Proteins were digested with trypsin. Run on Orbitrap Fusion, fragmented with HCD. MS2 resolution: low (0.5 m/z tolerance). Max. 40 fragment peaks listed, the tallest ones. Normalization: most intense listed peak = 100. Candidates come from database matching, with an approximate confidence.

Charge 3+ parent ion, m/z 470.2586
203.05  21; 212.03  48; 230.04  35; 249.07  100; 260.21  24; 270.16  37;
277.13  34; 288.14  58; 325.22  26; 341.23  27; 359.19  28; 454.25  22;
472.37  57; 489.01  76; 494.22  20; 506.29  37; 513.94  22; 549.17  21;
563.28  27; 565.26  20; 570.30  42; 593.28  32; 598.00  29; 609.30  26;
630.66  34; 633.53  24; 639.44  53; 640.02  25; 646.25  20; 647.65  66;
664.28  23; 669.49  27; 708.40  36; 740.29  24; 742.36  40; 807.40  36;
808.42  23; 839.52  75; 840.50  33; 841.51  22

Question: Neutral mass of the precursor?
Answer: That works out to 1407.754 Da: (m/z − 1.00728) × 3.

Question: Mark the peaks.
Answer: 203.05: b2; 260.21: y2; 454.25: y4-NH3; 489.01: y9^2; 570.30: b5 or y5; 609.30: b6-H2O; 639.44: y12^2; 669.49: y6; 740.29: b7; 839.52: y8 or b8

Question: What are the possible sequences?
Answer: MATEHGLVVPNIK (99%)

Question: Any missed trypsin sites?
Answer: No, none.